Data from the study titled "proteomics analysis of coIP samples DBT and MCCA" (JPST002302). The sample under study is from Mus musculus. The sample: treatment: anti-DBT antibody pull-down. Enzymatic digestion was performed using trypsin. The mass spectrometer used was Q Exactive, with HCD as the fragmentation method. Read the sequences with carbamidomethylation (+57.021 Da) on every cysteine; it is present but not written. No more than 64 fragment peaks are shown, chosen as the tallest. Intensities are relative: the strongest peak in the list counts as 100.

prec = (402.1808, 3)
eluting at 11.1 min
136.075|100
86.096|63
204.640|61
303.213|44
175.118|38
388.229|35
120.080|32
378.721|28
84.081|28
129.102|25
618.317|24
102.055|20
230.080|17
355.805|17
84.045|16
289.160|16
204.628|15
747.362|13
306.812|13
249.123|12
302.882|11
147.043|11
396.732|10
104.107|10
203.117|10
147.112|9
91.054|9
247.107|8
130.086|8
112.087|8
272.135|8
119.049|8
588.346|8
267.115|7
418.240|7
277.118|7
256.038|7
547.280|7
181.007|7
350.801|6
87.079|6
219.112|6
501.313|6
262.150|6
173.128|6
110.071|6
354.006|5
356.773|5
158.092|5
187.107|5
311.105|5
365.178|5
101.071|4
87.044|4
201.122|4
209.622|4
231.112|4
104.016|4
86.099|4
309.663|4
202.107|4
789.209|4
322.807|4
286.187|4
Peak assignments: 84.045 [imm. E-H2O]; 84.081 [imm. K-NH3]; 102.055 [imm. E]; 112.087 [imm. R-NH3]; 120.080 [imm. F]; 136.075 [imm. Y]; 158.092 [y1-NH3+]; 175.118 [y1+]; 209.622 [y3++]; 247.107 [b2-CH4SO+]; 286.187 [y2-NH3+]; 303.213 [y2+]; 309.663 [y5++]; 311.105 [b2+]; 365.178 [y6-H2O++]; 418.240 [y3+]; 547.280 [y4+]; 618.317 [y5+]; 747.362 [y6+]
Shortlist: {"YM(+15.99)FEAEDKR": "very strong"}
Formula: C52H77N13O18S
Source protein: Titin (Ttn, A2ASS6)
Taxon: Mus musculus
Neutral mass: 1203.521 Da